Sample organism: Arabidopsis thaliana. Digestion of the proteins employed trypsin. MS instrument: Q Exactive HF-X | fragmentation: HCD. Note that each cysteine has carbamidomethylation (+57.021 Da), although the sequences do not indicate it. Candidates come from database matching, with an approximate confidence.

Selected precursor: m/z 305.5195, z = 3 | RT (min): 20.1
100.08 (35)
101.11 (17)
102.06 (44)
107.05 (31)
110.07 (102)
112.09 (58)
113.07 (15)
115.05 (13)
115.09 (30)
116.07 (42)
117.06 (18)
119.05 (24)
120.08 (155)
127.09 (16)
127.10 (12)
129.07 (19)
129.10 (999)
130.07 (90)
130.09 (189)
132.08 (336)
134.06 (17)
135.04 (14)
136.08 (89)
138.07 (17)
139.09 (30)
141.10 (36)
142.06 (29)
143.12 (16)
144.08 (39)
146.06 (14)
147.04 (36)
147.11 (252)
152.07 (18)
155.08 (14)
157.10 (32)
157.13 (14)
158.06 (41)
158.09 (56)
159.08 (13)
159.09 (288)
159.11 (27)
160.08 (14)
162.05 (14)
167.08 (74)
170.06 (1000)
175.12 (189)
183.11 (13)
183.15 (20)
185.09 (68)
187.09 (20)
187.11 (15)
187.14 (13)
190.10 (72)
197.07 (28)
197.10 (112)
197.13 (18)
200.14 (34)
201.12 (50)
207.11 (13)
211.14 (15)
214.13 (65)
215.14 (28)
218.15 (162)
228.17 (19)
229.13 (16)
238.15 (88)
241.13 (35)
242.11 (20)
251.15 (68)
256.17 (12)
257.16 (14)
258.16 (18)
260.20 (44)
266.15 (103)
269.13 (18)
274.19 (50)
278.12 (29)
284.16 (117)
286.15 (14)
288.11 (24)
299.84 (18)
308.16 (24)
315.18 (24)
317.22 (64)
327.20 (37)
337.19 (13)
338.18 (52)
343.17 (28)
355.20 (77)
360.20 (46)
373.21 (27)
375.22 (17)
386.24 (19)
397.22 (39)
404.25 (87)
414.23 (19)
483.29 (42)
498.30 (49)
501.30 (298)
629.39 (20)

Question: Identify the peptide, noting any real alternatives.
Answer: WVKPSVAK [0.99]

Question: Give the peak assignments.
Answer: {"y1-H2O": 129.10, "y5": 501.30, "W immonium": 159.09, "y1": 147.11, "y1-NH3": 130.09, "y2": 218.15, "internal PSV": 284.16, "internal PSV-H2O": 266.15, "y4": 404.25, "internal PSVA": 355.20, "y5++": 251.15, "y3": 317.22, "y2-NH3": 201.12, "y5-H2O": 483.29, "b3-NH3": 397.22, "y2-H2O": 200.14, "y3++": 159.11, "y6": 629.39, "y4-H2O": 386.24, "parent-NH3+++": 299.84, "a2": 258.16, "K immonium": 101.11, "b2": 286.15}

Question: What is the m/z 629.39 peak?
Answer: m/z 629.39, ion y6, the last 6 residues (KPSVAK), charge 1+.

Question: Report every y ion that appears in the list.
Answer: y1, y2, y3, y4, y5 and y6.

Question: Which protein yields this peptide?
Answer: Large ribosomal subunit protein uL15c (RPL15, P25873), residues 242 to 249; the same sequence is also encoded elsewhere (other genes: 1).